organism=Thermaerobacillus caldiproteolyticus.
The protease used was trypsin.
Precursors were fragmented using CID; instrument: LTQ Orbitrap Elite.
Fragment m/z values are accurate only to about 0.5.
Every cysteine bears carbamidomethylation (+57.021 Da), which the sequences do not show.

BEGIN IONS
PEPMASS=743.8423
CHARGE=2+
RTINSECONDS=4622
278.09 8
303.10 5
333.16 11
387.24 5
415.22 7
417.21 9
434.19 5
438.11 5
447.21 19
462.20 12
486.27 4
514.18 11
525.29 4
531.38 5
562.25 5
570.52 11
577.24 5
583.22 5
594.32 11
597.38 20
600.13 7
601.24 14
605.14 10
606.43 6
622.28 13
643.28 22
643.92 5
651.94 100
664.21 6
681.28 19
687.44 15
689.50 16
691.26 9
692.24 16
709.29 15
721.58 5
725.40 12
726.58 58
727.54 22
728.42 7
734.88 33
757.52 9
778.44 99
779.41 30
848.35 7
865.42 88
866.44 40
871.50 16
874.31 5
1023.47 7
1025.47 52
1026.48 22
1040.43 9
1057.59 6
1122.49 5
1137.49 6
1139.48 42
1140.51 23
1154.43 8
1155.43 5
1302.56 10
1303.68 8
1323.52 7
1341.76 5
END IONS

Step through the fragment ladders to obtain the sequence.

The precursor, m/z 743.8423 with charge state 2+, has neutral mass 1485.670 Da.

y series, C-terminal end first, starting from the mass of water plus a proton (19.018):
y2 333.16: +314.14 = possibly K/Q + W
y3 447.21: +114.05 = N
y4 594.32: +147.11 = F
y5 681.28: +86.96 = S
y6 778.44: +97.16 = P
y7 865.42: +86.98 = S
y8 1025.47: +160.05 = C(+57.02)
y9 1139.48: +114.01 = N
y10 1302.56: +163.08 = Y
Subtract the last y ion from the whole peptide (MH+): 184.12 = possibly A + L/I, or P + S

b ions read from the N-terminal end; the starting point is a proton (1.007):
b(n) 462.20: +461.19 = an unresolved gap
b(n) 622.28: +160.08 = C(+57.02)
b(n) 709.29: +87.01 = S
b(n) 1040.43: +331.14 = an unresolved gap
b(n) 1154.43: +114.00 = N
Gap between the last b ion and the whole peptide (MH+, less water): 314.24 = possibly K/Q + W

These singly charged ions give only part of the sequence: [gap 184.12]YNCSPSFN[gap 314.14].

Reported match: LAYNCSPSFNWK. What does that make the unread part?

184.12 = LA (calculated 184.121)
314.14 = WK (calculated 314.174)
Calculated mass 1485.671 Da; observed 1485.670 Da.

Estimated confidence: 99%
Ions assigned: {"651.94": "y10 2+", "778.44": "y6", "865.42": "y7", "1025.47": "y8", "1139.48": "y9", "866.44": "y7 M+1", "734.88": "precursor-H2O 2+", "779.41": "y6 M+1", "1140.51": "y9 M+1", "1026.48": "y8 M+1", "681.28": "y5", "447.21": "y3", "692.24": "b6-NH3", "709.29": "b6", "687.44": "y11 2+", "622.28": "b5", "462.20": "b4", "570.52": "y9 2+", "333.16": "y2", "594.32": "y4", "1302.56": "y10", "605.14": "b5-NH3", "691.26": "b6-H2O", "1040.43": "b9", "1303.68": "y10 M+1", "1154.43": "b10", "1023.47": "b9-NH3", "1323.52": "b11-NH3", "848.35": "y7-NH3", "1137.49": "b10-NH3", "664.21": "y5-NH3", "577.24": "y4-NH3", "1122.49": "y9-NH3", "1155.43": "b10 M+1", "434.19": "a4"}